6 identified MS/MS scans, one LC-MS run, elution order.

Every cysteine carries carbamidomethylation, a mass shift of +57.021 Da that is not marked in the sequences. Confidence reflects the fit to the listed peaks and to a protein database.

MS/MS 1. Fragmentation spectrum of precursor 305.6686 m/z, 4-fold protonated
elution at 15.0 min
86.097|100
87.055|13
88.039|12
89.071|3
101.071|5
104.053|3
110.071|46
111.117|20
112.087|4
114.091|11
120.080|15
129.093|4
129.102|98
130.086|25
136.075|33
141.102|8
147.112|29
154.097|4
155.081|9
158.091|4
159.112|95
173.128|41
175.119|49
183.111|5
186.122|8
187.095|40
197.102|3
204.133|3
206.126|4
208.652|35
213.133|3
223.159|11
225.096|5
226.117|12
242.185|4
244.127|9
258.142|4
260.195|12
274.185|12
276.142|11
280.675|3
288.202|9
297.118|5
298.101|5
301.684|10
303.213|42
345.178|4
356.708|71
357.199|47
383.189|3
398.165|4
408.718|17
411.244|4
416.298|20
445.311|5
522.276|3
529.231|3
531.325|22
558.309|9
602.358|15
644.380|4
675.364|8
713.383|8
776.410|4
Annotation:
y1 +K	147.112
y2 +L	260.195
y4 +GK	445.311
y4²⁺	223.159
y5²⁺ +D	280.675
y6 +D	675.364
y7 +T	776.410
y1-H2O	129.102
y1-NH3	130.086
y2-H2O	242.185
b2-H2O	183.111
a2	173.128
internal DKT	345.178
imm. L/I	86.097
imm. D	88.039
Peptide call: SLDKTDDGKLK [0.99]
Modified residues: none
Calculated mass: 1218.6456 Da
Precursor mass error: -0.2 ppm
Intensity explained: 32%

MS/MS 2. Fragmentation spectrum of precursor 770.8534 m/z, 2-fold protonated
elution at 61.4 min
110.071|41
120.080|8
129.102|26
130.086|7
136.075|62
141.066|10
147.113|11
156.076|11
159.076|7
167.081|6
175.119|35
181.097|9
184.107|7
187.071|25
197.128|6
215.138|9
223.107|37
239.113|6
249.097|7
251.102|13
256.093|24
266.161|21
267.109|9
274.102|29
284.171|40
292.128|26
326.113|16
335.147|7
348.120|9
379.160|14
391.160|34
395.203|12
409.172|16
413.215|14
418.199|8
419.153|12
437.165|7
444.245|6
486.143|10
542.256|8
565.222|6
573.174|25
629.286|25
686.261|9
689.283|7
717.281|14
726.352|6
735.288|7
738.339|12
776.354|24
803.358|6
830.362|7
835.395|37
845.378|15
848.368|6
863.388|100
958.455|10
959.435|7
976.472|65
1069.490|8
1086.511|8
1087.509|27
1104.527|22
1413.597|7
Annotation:
y1 +K	147.113
y2 +H	284.171
y3 +E	413.215
y4 +E	542.256
y5 +S	629.286
y6 +F	776.354
y7 +S	863.388
y8 +I	976.472
y9 +Q	1104.527
b2 +AD	187.071
b3 +S	274.102
b4 +Y	437.165
b5 +Q	565.222
y1-H2O	129.102
y1-NH3	130.086
y2-H2O	266.161
y3-H2O	395.203
y7-H2O	845.378
y8-H2O	958.455
y8-NH3	959.435
y9-H2O	1086.511
y9-NH3	1087.509
b3-H2O	256.093
b4-H2O	419.153
b12-NH3²⁺	689.283
a2	159.076
a4	409.172
internal SY-CO	223.107
internal EH-CO	239.113
internal EH-H2O	249.097
internal SY	251.102
internal EH	267.109
internal YQ	292.128
internal SYQ	379.160
imm. H	110.071
imm. F	120.080
imm. Y	136.075
Peptide call: ADSYQISFSEEHK [0.99]
Modified residues: none
Calculated mass: 1539.6842 Da
Precursor mass error: +5.3 ppm
Intensity explained: 71%
From protein: Translocon-associated protein subunit delta (MEDL_66178, A0A8S3VLV0)
Organism: Mytilus edulis

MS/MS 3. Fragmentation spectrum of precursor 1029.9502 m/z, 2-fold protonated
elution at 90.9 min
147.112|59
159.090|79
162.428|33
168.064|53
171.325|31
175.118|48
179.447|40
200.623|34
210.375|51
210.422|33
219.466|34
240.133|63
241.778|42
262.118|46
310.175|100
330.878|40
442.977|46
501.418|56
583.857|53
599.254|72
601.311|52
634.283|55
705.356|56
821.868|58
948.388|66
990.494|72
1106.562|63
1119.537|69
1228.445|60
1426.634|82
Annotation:
y1 +K	147.112
y2 +Y	310.175
y4 +CE	599.254
y6 +WY	948.388
b2 +NF	262.118
b5 +EKD	634.283
imm. W	159.090
Peptide call: NFEKDNYSIWYCEYK [0.90]
Modified residues: only the fixed ones
Calculated mass: 2057.8829 Da
Precursor mass error: +1.4 ppm
Intensity explained: 29%
From protein: Elongation factor 1-gamma (MEDL_43328, A0A8S3TL22)
Organism: Mytilus edulis

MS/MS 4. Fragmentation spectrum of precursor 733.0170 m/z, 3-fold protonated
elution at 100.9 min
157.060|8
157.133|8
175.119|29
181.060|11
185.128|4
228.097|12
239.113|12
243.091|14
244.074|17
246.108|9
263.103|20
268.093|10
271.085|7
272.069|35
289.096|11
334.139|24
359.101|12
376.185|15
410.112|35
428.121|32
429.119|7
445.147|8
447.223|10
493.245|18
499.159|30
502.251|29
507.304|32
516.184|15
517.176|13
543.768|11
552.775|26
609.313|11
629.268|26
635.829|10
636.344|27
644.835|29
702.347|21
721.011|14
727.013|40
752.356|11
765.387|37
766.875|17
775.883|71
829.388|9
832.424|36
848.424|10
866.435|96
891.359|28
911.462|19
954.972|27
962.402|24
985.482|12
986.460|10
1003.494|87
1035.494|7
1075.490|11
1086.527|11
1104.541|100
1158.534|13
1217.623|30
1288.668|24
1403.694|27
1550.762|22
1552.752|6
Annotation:
y1 +R	175.119
y4 +GFK	507.304
y5 +E	636.344
y6 +E	765.387
y7 +T	866.435
y8 +H	1003.494
y8²⁺	502.251
y9 +T	1104.541
y9²⁺	552.775
y10 +L	1217.623
y10²⁺	609.313
y11 +A	1288.668
y11²⁺	644.835
y12 +D	1403.694
y12²⁺	702.347
y13 +F	1550.762
y13²⁺	775.883
y14²⁺ +I	832.424
y16²⁺ +SA	911.462
y17²⁺ +S	954.972
b2 +QC	289.096
y7-H2O	848.424
y8-H2O	985.482
y8-NH3	986.460
y8-H2O²⁺	493.245
y9-H2O	1086.527
y9-H2O²⁺	543.768
y11-H2O²⁺	635.829
y13-H2O²⁺	766.875
b2-H2O	271.085
b2-NH3	272.069
b3-NH3	359.101
b4-H2O	445.147
b5-H2O	516.184
b6-H2O	629.268
b8-H2O	891.359
b9-H2O	962.402
b10-H2O	1075.490
parent-H2O³⁺	727.013
internal AI-CO	157.133
internal AI	185.128
internal SSA-H2O	228.097
internal TH	239.113
internal SSA	246.108
internal FD	263.103
internal FDA	334.139
internal IFD	376.185
internal AIFD	447.223
Peptide call: QCSSAIFDALTHTEEGFKR [0.99]
Modified residues: only the fixed ones
Calculated mass: 2196.0270 Da
Precursor mass error: +1.0 ppm
Intensity explained: 84%
From protein: PrlC (MEDL_1095, A0A8S3PS05)
Organism: Mytilus edulis

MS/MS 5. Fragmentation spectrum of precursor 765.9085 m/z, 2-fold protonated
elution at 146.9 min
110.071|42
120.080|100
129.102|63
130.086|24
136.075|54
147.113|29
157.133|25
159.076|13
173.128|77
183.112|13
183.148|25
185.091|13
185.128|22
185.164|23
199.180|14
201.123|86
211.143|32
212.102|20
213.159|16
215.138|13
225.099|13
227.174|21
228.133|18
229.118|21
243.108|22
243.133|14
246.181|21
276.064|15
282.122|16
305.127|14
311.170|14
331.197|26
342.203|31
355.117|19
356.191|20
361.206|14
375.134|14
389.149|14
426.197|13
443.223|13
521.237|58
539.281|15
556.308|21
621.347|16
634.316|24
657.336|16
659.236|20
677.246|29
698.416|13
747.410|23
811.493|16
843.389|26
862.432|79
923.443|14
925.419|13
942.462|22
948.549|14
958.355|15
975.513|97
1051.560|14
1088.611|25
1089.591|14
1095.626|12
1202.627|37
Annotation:
y1 +K	147.113
y2 +V	246.181
y3 +D	361.206
y4 +C	521.237
y5 +I	634.316
y6 +L	747.410
y7 +D	862.432
y8 +I	975.513
y9 +L	1088.611
y10 +N	1202.627
b2 +SL	201.123
b4 +QN	443.223
b5 +L	556.308
y1-H2O	129.102
y1-NH3	130.086
y11-NH3²⁺	657.336
b2-H2O	183.112
b3-H2O	311.170
b4-NH3	426.197
b5-NH3	539.281
a2	173.128
internal LI-CO	199.180
internal LI	227.174
internal NL	228.133
internal ID	229.118
internal QN	243.108
internal CD	276.064
internal LID	342.203
internal LQN	356.191
internal CDV	375.134
internal ICD	389.149
Peptide call: SLQNLIDLICDVK [0.90]
Modified residues: only the fixed ones
Calculated mass: 1529.8123 Da
Precursor mass error: -6.5 ppm
Intensity explained: 56%
From protein: Poly [ADP-ribose] polymerase (MEDL_50812, A0A8S3U710)
Organism: Mytilus edulis

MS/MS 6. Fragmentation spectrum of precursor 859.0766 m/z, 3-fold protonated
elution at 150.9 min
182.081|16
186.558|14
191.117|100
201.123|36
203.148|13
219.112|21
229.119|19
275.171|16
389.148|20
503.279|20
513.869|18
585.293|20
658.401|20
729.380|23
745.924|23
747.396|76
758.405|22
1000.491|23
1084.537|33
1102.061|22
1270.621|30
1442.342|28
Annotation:
y2 +QK	275.171
y4 +DL	503.279
y6 +PF	747.396
y9 +HEA	1084.537
y10 +W	1270.621
y16²⁺	1000.491
b2 +AF	219.112
y6-H2O	729.380
a2	191.117
internal DL-CO	201.123
internal DL	229.119
internal LCD	389.148
Peptide call: AFEDLLCDLEVWHEAPFDLQK [0.90]
Modified residues: only the fixed ones
Calculated mass: 2574.2101 Da
Precursor mass error: -0.8 ppm
Intensity explained: 68%
From protein: WDFY3 (MEDL_26354, A0A8S3RUR7)
Organism: Mytilus edulis

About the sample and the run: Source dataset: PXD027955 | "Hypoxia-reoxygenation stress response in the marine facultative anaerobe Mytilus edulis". This one is from Mytilus edulis. Conditions of this sample: material: digestive gland mitochondria; extract: phosphoprotein enrichment; treatment: hypoxia-reoxygenation (10 min anoxia, 15 min reoxygenation). The proteins underwent trypsin digestion. The experiment used Q Exactive as its mass spectrometer.